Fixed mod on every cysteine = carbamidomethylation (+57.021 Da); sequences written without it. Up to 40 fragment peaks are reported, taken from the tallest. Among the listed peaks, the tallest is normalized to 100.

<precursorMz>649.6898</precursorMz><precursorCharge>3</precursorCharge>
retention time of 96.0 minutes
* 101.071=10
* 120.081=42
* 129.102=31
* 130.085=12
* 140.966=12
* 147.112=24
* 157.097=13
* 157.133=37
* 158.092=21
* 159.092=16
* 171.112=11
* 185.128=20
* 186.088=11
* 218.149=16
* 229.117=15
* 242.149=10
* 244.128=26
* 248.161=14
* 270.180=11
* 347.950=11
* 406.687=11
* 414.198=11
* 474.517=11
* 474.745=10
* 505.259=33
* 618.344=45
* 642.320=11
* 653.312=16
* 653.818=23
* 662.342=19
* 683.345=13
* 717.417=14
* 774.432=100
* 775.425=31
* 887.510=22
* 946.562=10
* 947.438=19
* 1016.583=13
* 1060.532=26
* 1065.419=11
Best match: AIGVSNFGSNLLGVITADAK
Conf.: highly likely, 90%
Mods: none
Formula: C86H143N23O28
Theoretical neutral mass: 1946.0473 Da
Explained intensity: 61%
Precursor neutral mass: 1946.048 Da
Order not fixed by the main ion series: A1-I2, V4-L11, T16-D18
Annotated peaks: 774.432 -> y8, 618.344 -> y6, 120.081 -> F immonium, 157.133 -> a2, 505.259 -> y5, 129.102 -> y1-H2O, 1060.532 -> b11, 244.128 -> y5-H2O^2+, 147.112 -> y1, 887.510 -> y9, 185.128 -> b2, 218.149 -> y2, 717.417 -> y7, 157.097 -> internal GV, 130.085 -> y1-NH3, 270.180 -> internal IGV, 171.112 -> internal IG, 242.149 -> b3

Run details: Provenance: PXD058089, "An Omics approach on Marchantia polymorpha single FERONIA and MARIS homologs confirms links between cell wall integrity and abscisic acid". The biological source of the sample is Marchantia polymorpha. The sample: run type: fraction series; material: thallus with rhizoids; pooled conditions: Tak-1, Tak-2, Mpfer-1, Mpmri-1; extract: strong cation exchange fractionation; fraction: SCX fraction 6. Enzyme: trypsin. The spectra come from Q Exactive Plus, and fragmentation was by HCD.